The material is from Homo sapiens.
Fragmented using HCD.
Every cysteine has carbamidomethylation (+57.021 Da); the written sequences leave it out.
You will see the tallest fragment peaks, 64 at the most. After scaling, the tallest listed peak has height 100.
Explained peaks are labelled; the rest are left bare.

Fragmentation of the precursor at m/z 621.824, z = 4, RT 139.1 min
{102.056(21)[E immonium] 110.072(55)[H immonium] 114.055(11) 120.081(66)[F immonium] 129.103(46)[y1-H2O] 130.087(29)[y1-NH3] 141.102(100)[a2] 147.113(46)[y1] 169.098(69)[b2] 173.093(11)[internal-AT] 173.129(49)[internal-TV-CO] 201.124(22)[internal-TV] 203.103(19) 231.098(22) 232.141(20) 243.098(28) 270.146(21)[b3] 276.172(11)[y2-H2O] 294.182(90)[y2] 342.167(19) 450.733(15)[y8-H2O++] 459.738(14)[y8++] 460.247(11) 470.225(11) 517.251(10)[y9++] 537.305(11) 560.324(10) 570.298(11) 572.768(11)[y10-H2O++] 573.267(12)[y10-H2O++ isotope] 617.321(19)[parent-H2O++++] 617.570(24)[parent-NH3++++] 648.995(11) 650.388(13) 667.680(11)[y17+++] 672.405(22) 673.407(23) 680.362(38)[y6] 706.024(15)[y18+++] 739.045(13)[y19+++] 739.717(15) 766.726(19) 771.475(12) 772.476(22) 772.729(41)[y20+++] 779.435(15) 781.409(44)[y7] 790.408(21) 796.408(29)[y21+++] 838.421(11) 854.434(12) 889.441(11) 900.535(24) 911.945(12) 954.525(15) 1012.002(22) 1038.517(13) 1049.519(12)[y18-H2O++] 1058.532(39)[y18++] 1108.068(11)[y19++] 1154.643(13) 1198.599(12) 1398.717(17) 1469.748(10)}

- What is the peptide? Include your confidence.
  - PATVDEVLRLLDEDHTGTVEFK - very high

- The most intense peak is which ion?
  The identity of the m/z 141.102 peak is a2: the first 2 residues (PA), charge 1+, minus CO.

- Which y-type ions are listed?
  y1, y2, y6, y7, y8, y9, y17, y18, y19, y20 and y21.

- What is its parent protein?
  Cornulin (CRNN, Q9UBG3), residues 51 to 72.